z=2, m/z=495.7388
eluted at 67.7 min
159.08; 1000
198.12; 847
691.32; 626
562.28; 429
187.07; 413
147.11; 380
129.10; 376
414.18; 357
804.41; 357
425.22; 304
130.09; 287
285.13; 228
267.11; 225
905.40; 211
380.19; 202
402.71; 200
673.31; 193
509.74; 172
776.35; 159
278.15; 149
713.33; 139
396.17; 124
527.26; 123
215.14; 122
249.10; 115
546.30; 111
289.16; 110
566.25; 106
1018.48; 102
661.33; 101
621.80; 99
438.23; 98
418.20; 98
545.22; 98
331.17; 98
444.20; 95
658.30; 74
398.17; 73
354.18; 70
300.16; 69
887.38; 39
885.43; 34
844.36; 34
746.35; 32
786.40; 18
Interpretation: DAIEHFMK, 99%
PTMs: none; Calculated monoisotopic mass: 989.4641 Da; Precursor error: -1.0 ppm; Matched intensity: 70%; Cleavages seen: 7 of 7; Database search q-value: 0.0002; Protein match: Poly [ADP-ribose] polymerase 1 (PARP1, P09874); Protein's organism: Homo sapiens; Precursor neutral mass: 989.463 Da; Specificity: one end was not made by the enzyme; Residues whose order the peaks leave open: none
Interpreted peaks: 159.08 a(2); 691.32 y(5); 562.28 y(4); 187.07 b(2); 147.11 y(1); 129.10 y(1)-H2O; 414.18 int. EHF; 804.41 y(6); 425.22 y(3); 130.09 y(1)-NH3; 285.13 int. HF; 267.11 int. EH; 380.19 int. IEH; 402.71 y(6)(2+); 673.31 y(5)-H2O; 278.15 y(2); 713.33 b(6); 396.17 int. EHF-H2O; 527.26 int. IEHF; 249.10 int. EH-H2O; 438.23 y(7)(2+); 545.22 int. EHFM; 300.16 b(3); 844.36 b(7); 786.40 y(6)-H2O

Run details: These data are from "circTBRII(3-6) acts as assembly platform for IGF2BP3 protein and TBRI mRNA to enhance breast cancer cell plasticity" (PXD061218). Material from Homo sapiens was analysed. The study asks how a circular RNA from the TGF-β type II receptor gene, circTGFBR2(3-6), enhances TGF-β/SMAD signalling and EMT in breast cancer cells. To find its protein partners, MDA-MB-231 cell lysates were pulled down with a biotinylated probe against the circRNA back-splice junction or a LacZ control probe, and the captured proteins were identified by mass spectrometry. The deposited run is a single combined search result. Sample details: strain: MDA-MB-231; material: cell lysate; extract: RNA pull-down with biotinylated antisense probe, on-bead tryptic digest. Enzyme used for proteolysis: trypsin. MS2 spectra: HCD, acquired on Orbitrap Exploris 480.